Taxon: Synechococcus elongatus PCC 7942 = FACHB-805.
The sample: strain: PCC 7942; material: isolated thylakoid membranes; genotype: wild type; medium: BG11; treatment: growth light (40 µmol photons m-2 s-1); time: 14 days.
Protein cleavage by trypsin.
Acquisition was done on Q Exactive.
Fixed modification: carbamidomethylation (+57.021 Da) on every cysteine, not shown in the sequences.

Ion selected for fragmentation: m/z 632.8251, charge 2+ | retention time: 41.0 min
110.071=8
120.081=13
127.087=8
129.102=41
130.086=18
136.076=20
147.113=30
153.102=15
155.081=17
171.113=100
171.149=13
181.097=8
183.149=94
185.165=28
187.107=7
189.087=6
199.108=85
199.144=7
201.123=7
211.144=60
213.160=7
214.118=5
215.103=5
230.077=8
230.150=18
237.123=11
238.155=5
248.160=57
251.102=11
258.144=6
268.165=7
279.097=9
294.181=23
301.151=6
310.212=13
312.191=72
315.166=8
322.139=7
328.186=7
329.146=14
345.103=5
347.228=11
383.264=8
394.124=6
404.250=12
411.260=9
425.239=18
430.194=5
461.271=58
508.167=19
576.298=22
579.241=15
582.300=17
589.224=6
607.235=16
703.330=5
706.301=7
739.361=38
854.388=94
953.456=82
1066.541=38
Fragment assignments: y(1) +K = 147.113, y(2) +T = 248.160, y(3) +V = 347.228, y(4) +G = 404.250, y(5) +G = 461.271, y(6) +D = 576.298, y(7) +Y = 739.361, y(8) +D = 854.388, y(9) +V = 953.456, y(10) +L = 1066.541, y(11)++ +P = 582.300, b(2) +TP = 199.108, b(3) +L = 312.191, b(4) +V = 411.260, y(1)-H2O = 129.102, y(1)-NH3 = 130.086, y(2)-H2O = 230.150, b(2)-H2O = 181.097, b(3)-H2O = 294.181, a(2) = 171.113, a(4) = 383.264, int PL-CO = 183.149, int LV-CO = 185.165, int VD-CO = 187.107, int VT = 201.123, int PL = 211.144, int LV = 213.160, int GGV = 214.118, int VD = 215.103, int DGG = 230.077, int DY-CO = 251.102, int GVT = 258.144, int DY = 279.097, int PLV = 310.212, int GGVT = 315.166, int LVD = 328.186, int DGGV = 329.146, int DYD = 394.124, int PLVD = 425.239, int PLVDYD = 703.330, imm(Y) = 136.076
Peptide: TPLVDYDGGVTK (0.99)
Calculated mass: 1263.6347 Da
Error: +0.8 ppm
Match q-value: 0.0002
Protein's organism: Synechococcus elongatus
Observed mass: 1263.636 Da